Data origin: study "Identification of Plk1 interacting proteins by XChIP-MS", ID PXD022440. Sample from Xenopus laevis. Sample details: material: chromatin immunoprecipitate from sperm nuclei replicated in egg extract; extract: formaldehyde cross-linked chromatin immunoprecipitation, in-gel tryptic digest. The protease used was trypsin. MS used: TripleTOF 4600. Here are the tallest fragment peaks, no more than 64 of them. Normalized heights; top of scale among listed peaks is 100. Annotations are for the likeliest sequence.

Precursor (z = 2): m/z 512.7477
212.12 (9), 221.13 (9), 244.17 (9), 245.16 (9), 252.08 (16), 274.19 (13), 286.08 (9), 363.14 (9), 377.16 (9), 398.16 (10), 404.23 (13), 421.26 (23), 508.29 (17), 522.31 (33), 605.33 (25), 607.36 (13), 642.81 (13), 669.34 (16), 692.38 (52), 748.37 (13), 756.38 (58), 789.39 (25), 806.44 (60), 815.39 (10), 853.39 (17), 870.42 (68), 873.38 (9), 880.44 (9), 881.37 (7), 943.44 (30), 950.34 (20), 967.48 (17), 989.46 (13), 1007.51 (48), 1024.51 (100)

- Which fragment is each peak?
  m/z 274.19: y2 +VR
m/z 421.26: y3 +F
m/z 522.31: y4 +T
m/z 669.34: y5 +M[Oxidation]
m/z 756.38: y6 +S
m/z 870.42: y7 +N
m/z 967.48: y8 +P
m/z 404.23: y3-NH3
m/z 853.39: y7-NH3

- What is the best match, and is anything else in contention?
  1) GPNSM[Oxidation]TFVR | 99%

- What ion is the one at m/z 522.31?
  For m/z 522.31, the assignment is y4: the last 4 residues (TFVR), charge 1+.

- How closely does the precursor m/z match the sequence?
  The calculated m/z equals 512.7477; accordingly, the error equals +0.1 ppm.

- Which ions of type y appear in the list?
  y2, y3, y4, y5, y6, y7 and y8.